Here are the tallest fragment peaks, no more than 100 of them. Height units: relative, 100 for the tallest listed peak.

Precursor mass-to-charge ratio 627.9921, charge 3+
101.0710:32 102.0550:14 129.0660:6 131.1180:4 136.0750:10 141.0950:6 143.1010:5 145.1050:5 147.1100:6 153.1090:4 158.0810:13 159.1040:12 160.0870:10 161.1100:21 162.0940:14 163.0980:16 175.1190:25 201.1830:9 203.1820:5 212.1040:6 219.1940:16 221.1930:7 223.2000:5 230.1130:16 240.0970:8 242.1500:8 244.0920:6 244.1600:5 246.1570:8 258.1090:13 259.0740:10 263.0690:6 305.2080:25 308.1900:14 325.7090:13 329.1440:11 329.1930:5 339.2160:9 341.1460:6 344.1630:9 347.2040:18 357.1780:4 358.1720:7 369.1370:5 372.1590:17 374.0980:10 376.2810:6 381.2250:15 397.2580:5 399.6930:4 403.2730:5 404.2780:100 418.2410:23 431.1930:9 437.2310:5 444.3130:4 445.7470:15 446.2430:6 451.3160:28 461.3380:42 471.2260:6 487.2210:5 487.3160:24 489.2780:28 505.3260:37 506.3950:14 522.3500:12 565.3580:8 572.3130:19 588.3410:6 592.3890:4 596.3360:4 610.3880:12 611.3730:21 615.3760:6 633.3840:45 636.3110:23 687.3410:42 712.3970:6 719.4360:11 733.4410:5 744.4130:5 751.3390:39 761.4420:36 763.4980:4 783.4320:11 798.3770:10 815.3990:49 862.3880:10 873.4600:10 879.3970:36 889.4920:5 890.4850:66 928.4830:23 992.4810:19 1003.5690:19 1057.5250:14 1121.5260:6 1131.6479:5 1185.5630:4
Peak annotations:
b1	404.2780
b5	890.4850
y8-CH4SO	815.3990
b3	633.3840
y7-CH4SO	687.3410
y7	751.3390
b2	505.3260
b4	761.4420
y8	879.3970
imm(Q)	101.0710
y5	489.2780
y1	175.1190
b2-H2O	487.3160
y9-CH4SO	928.4830
y6	636.3110
y4	418.2410
y9	992.4810
b6	1003.5690
y6-CH4SO	572.3130
y3	347.2040
internal-TQ	230.1130
imm(E)	102.0550
y10-CH4SO	1057.5250
internal-QE	258.1090
b5-NH3	873.4600
y8-H2O^2+	431.1930
internal-QE-H2O	240.0970
internal-LQ	242.1500
y2	246.1570
internal-TQQ	358.1720
internal-DM(+15.99)	263.0690
y10	1121.5260
internal-TQ-H2O	212.1040
a1	376.2810
internal-QD	244.0920
b3-H2O	615.3760
y3-H2O	329.1930
b4-NH3	744.4130
internal-LQD	357.1780
Peptide: (+304.21)-VTQQELQDM(+15.99)AATAR [0.99]
Modified residues: an iTRAQ 8-plex tag on the N-terminus and oxidation on M9; Calculated monoisotopic mass: 1880.9569 Da; Mass error: -1.3 ppm; Bond coverage: 13 of 13; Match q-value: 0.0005; Source protein: Uncharacterized protein (PHATRDRAFT_46281, B7G0P6); Species: Phaeodactylum tricornutum

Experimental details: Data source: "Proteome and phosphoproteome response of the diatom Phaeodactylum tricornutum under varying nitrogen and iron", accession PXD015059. Material from Phaeodactylum tricornutum was analysed. Sample details: material: cells. Peptides were generated by digestion with trypsin. Which instrument? LTQ Orbitrap Velos.